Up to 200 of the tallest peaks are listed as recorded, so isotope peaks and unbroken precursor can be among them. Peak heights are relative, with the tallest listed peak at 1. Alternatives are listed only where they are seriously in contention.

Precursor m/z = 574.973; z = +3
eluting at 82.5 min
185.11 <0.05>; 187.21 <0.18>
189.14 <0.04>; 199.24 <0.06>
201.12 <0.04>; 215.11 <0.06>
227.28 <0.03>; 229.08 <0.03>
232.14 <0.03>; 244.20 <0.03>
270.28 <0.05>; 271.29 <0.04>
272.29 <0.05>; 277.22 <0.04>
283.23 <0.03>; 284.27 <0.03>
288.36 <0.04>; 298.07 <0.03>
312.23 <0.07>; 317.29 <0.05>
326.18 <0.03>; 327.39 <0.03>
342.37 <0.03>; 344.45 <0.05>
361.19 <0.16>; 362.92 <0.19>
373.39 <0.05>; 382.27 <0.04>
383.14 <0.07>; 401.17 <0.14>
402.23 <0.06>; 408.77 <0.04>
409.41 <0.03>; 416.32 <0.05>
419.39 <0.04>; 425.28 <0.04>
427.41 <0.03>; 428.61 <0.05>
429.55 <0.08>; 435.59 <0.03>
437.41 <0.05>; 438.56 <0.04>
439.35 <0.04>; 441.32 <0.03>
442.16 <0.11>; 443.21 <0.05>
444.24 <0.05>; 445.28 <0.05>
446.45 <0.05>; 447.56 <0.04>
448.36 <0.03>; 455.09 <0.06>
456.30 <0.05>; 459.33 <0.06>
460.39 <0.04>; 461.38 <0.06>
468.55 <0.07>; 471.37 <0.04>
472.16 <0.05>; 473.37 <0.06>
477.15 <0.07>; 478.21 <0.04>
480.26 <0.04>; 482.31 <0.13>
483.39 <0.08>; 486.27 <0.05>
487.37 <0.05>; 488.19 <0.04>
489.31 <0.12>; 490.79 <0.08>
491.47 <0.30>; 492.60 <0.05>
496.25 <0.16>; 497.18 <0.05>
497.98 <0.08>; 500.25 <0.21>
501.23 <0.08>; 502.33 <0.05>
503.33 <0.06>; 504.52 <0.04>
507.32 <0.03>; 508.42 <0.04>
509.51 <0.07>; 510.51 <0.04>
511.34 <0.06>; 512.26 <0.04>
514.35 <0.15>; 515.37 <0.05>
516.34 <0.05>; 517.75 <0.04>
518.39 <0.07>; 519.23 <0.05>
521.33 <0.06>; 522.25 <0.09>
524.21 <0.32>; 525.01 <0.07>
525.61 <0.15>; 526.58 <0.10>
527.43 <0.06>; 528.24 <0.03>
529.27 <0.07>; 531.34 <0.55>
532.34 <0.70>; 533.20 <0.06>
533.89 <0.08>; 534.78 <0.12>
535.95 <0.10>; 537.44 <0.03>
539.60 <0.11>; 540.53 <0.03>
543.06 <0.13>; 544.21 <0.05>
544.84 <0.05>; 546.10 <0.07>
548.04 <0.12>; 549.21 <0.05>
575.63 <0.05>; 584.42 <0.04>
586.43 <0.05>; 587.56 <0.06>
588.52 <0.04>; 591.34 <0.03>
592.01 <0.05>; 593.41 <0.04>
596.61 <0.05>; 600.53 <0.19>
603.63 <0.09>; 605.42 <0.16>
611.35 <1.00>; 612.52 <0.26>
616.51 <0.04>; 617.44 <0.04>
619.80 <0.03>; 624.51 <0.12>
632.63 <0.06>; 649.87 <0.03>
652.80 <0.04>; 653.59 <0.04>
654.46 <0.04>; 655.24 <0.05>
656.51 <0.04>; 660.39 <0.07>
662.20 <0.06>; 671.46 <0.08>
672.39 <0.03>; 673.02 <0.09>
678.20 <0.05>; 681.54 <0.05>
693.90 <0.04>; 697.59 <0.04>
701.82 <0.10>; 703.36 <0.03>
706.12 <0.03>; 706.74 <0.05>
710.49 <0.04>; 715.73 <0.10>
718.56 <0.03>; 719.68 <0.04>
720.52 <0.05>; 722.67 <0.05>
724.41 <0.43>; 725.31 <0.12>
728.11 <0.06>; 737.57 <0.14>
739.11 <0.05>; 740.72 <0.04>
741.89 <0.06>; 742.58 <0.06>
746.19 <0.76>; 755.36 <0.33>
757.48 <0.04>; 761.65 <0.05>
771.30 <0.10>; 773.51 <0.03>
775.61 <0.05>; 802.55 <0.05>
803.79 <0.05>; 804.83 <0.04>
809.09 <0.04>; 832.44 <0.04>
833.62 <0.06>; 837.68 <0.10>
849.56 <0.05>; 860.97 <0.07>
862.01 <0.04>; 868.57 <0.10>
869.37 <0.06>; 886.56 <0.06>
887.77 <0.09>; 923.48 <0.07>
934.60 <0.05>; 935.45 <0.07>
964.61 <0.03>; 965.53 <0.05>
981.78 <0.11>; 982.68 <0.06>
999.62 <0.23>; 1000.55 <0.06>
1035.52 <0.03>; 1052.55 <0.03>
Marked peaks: 232.14 y2 +GR; 361.19 y3 +E; 524.21 y4 +Y; 611.35 y5 +S; 724.41 y6 +I; 362.92 y6(2+); 1052.55 y10; 755.36 y14(2+); 401.17 b4; 671.46 b6 +VK[Carbamyl]; 999.62 b10; 600.53 b12(2+) +IS; 746.19 b14(2+) +YE; 482.31 b5-H2O; 491.47 b10-H2O(2+); 548.04 b11-H2O(2+); 673.02 b13-H2O(2+); 737.57 b14-H2O(2+); 187.21 a2; 500.25 b5 or b10(2+); 672.39 b6+i; 725.31 y6+i; 1000.55 b10+i
Top hit: TLADVK[Carbamyl]GGTLISYEGR
Posterior probability: 90%
Mods: carbamylation on K6
Formula: C74H123N21O26
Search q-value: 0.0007
Order not shown by the fragments: T1-L2, A3-D4, V5-K6, G7-L10, G15-R16

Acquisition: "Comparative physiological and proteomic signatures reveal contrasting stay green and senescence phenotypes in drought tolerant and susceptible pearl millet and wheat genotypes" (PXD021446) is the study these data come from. The study's record names Triticum aestivum and [Pennisetum] glaucum subsp. monodii. The sample: extract: total protein, SDS-PAGE pre-fractionated, in-gel tryptic digest. The proteins had been digested by trypsin. Acquired on LTQ Orbitrap Elite with CID. Low-resolution MS/MS; allow 0.5 m/z on fragment masses.